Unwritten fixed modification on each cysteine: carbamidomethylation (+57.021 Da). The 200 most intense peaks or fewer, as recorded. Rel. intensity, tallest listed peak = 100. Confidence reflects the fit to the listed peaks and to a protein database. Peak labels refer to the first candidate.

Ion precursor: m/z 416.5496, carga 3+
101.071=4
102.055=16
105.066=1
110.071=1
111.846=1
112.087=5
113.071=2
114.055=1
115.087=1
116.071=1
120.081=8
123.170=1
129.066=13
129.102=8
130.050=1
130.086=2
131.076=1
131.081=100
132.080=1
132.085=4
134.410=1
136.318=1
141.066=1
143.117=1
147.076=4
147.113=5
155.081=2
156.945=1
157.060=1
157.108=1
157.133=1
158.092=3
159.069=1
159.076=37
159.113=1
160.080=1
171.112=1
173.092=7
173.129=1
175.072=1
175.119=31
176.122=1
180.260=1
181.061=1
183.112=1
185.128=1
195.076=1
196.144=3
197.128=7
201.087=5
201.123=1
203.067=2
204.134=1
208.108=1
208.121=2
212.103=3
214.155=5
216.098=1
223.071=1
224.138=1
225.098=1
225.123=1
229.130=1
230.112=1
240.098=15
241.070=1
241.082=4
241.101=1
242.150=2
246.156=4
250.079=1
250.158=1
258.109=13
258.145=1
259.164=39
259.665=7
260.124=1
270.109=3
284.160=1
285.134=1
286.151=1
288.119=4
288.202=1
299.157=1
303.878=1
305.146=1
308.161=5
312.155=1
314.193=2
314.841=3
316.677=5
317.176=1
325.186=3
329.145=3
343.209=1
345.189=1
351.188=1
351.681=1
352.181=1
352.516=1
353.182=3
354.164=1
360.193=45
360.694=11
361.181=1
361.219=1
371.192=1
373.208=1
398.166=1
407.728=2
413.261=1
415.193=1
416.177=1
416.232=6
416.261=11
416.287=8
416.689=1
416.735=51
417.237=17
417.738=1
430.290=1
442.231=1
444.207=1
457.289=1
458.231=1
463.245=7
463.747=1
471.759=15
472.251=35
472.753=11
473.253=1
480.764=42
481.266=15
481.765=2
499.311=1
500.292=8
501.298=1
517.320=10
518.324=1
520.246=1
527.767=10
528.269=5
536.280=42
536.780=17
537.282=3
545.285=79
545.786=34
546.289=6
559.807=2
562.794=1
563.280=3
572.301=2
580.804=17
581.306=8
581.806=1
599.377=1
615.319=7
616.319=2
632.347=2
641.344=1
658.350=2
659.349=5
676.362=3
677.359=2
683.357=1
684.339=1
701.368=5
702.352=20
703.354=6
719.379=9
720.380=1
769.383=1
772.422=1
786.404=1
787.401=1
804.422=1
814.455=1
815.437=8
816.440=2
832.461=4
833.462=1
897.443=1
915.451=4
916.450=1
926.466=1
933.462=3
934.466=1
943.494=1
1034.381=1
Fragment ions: 101.071 -> immonium Q, 102.055 -> immonium E, 112.087 -> immonium R-NH3, 131.081 -> a2, 132.085 -> a2 isotope, 141.066 -> b2-H2O, 157.108 -> y1-H2O, 158.092 -> y1-NH3, 159.076 -> b2, 160.080 -> b2 isotope, 173.092 -> AE-CO internal, 173.129 -> IS-CO internal, 175.072 -> SD-CO internal, 175.119 -> y1, 176.122 -> y1 isotope, 183.112 -> IS-H2O internal, 201.087 -> AE internal, 201.123 -> IS internal, 203.067 -> SD internal, 214.155 -> QI-CO internal, 230.112 -> EQ-CO internal, 240.098 -> EQ-H2O internal, 241.101 -> EQ-H2O internal isotope, 242.150 -> QI internal, 250.158 -> y4-H2O++, 258.109 -> EQ internal, 259.164 -> y4++, 259.665 -> y4++ isotope, 260.124 -> a3, 270.109 -> b3-H2O, 288.119 -> b3, 308.161 -> y5-NH3++, 314.193 -> y2-NH3, 316.677 -> y5++, 317.176 -> y5++ isotope, 329.145 -> AEQ internal, 343.209 -> SVR internal, 351.188 -> y6-H2O++, 351.681 -> y6-NH3++, 353.182 -> EQI-H2O internal, 360.193 -> y6++, 360.694 -> y6++ isotope, 371.192 -> EQI internal, 398.166 -> b4-H2O, 407.728 -> y7-H2O++, 413.261 -> y3-NH3, 430.290 -> y3, 442.231 -> AEQI internal, 444.207 -> QISD internal, 471.759 -> y8-H2O++, 472.251 -> y8-NH3++, 472.753 -> y8-NH3++ isotope, 473.253 -> y8-NH3++ 2nd isotope, 480.764 -> y8++, 481.266 -> y8++ isotope, 481.765 -> y8++ 2nd isotope, 499.311 -> y4-H2O, 500.292 -> y4-NH3, 501.298 -> y4-NH3 isotope, 517.320 -> y4, 518.324 -> y4 isotope, 536.280 -> y9-H2O++, 536.780 -> y9-H2O++ isotope, 537.282 -> y9-H2O++ 2nd isotope, 545.285 -> y9++, 545.786 -> y9++ isotope, 546.289 -> y9++ 2nd isotope, 580.804 -> y10++, 581.306 -> y10++ isotope, 581.806 -> y10++ 2nd isotope, 615.319 -> y5-NH3, 616.319 -> y5-NH3 isotope, 632.347 -> y5, 701.368 -> y6-H2O, 702.352 -> y6-NH3, 703.354 -> y6-NH3 isotope, 719.379 -> y6, 720.380 -> y6 isotope, 814.455 -> y7-H2O, 815.437 -> y7-NH3, 816.440 -> y7-NH3 isotope, 832.461 -> y7, 833.462 -> y7 isotope, 943.494 -> y8-NH3
Suggested sequence: SAEQISDSVRR (99%)
Mods: none
Formula: C49H86N18O20
Error: +0.3 ppm
Backbone bonds with an ion: 9 of 10
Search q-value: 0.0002
Protein's organism: Homo sapiens
Neutral mass: 1246.627 Da
Order taken from the database: V9-R10

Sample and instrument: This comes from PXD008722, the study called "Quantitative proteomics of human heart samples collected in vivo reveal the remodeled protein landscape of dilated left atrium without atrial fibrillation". Species sampled: Homo sapiens. Conditions of this sample: material: right atrium biopsy; clinical group: mitral valve regurgitation; fraction: 5. Digest: trypsin. The mass spectrometer used was Q Exactive, with HCD as the fragmentation method.